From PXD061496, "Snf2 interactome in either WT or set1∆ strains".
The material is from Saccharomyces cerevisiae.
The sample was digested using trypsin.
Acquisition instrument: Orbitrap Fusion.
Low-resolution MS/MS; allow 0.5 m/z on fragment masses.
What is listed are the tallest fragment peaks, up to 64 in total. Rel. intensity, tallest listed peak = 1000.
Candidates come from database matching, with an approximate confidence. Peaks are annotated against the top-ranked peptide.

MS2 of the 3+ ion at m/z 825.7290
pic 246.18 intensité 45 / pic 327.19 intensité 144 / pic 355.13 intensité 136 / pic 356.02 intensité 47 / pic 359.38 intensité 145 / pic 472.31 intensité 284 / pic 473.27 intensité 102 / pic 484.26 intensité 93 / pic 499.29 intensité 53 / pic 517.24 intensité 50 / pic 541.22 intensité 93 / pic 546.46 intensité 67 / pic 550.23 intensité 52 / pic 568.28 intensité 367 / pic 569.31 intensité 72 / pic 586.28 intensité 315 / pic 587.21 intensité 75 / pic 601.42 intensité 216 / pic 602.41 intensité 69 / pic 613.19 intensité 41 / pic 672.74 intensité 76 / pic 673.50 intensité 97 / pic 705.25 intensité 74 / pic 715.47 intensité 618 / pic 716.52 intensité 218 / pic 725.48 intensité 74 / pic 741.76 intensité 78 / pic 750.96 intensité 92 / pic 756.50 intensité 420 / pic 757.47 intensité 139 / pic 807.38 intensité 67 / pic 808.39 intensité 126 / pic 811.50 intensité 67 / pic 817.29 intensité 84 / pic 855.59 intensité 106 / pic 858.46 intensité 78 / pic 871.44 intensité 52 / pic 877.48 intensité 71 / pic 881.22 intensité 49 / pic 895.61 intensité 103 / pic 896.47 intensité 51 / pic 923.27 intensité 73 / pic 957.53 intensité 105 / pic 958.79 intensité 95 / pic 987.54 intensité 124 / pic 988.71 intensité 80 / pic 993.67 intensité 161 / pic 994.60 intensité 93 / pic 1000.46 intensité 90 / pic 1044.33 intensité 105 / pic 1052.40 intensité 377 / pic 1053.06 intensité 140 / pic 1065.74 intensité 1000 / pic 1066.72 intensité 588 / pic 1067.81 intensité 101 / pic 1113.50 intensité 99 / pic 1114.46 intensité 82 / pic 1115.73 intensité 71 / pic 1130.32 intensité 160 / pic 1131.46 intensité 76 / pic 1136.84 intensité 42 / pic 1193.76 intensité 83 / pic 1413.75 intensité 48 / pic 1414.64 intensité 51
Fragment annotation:
246.18: y2
355.13: b4-H2O
356.02: b4-H2O iso1
359.38: y3
472.31: y4
473.27: y4 iso1
484.26: b5-H2O
601.42: y5
602.41: y5 iso1
613.19: b6-H2O
672.74: y11 2+
715.47: y6
750.96: b13-H2O 2+
811.50: y7-NH3
858.46: y14 2+
871.44: b8-H2O
923.27: y15 2+
957.53: y8
987.54: y16 2+
993.67: b17-H2O 2+
1000.46: b9-H2O
1052.40: y17 2+
1113.50: b10-H2O
1114.46: b10-H2O iso1
1115.73: b19 2+
1130.32: y19 2+
1414.64: b12-NH3
Leading candidate: ESGVEEEEELKD(+57.02)SEINEILAR
Confidence: 0.45
Also possible: ESGVEEEEELK(+57.02)DSEINEILAR (0.25)
Positional isomers that this scan does not fully resolve.